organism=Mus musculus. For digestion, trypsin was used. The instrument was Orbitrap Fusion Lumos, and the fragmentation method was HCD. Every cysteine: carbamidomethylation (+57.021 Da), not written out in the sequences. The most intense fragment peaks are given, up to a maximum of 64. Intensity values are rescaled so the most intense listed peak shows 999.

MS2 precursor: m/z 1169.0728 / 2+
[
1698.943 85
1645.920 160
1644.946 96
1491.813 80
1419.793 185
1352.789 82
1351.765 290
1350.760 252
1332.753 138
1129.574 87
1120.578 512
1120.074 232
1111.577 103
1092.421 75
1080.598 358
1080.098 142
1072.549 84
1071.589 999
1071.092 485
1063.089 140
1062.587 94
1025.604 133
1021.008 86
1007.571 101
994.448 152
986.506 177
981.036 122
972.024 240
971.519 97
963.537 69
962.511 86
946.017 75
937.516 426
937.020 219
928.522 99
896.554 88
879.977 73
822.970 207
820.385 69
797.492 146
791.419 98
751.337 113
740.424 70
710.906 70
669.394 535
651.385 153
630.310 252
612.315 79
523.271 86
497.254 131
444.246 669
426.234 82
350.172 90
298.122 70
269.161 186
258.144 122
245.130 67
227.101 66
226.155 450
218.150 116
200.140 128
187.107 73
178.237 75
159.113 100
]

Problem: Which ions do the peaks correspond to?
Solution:
- y2, 218.15
- y4, 444.25
- y6, 669.39
- y7, 797.49
- y8, 896.55
- y9, 1025.60
- y12, 1350.76
- b2, 200.14
- b7, 820.39
- y4-H2O, 426.23
- y6-H2O, 651.39
- y9-H2O, 1007.57
- y12-H2O, 1332.75
- y13-H3PO4, 1419.79
- y15-H3PO4, 1644.95
- y15-H3PO4^2, 822.97
- y17-H3PO4^2, 937.02
- b3-H3PO4, 269.16
- b5-H3PO4, 497.25
- p-H3PO4^2, 1120.07
- y17-H3PO4^2 13C, 937.52
- p-H3PO4^2 13C, 1120.58
- y12 13C, 1351.77

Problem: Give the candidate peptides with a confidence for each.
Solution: AKS(+79.97)PMPKS(+79.97)PVEEVKPKPEAK (prob. 99%)

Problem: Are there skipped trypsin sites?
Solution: 2, namely after K2 and K7.